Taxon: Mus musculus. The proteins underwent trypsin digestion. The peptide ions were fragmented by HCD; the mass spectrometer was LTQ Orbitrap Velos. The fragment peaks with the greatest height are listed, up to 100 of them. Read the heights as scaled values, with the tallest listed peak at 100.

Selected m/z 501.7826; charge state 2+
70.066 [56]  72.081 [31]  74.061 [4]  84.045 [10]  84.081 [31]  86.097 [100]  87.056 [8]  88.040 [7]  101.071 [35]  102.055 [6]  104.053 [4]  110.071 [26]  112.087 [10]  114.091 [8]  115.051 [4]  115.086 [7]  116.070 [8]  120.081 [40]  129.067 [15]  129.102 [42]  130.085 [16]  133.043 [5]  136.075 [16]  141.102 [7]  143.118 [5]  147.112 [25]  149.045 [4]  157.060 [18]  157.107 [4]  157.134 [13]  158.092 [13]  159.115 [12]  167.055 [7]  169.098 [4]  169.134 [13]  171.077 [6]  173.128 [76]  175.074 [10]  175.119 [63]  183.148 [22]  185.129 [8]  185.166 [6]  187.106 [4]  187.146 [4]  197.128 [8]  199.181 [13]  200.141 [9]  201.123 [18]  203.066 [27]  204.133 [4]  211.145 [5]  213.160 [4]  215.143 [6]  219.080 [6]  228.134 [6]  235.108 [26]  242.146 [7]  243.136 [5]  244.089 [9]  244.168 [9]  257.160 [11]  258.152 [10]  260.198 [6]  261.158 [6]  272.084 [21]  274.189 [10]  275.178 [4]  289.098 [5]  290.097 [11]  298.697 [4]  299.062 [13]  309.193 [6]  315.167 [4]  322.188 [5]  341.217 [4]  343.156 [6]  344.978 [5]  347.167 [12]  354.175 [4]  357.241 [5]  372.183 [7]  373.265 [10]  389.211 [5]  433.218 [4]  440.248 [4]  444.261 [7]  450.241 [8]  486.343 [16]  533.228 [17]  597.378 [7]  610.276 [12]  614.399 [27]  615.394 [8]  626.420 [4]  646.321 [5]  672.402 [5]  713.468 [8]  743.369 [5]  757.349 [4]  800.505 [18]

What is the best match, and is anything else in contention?
SDSVQLVVR
Est. probability: 99%
Also possible: -

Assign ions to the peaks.
175.119: y1
274.189: y2
486.343: y4
614.399: y5
713.468: y6
357.241: y6^2+
800.505: y7
203.066: b2
290.097: b3
157.107: y1-H2O
158.092: y1-NH3
257.160: y2-NH3
597.378: y5-NH3
272.084: b3-H2O
175.074: a2
315.167: int SVQ
341.217: int VQL
72.081: Imm-V
84.045: Imm-Q-NH3
86.097: Imm-L/I
88.040: Imm-D
101.071: Imm-Q
112.087: Imm-R-NH3

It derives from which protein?
Arrestin-C (Arr3, Q9EQP6), residues 158 to 166.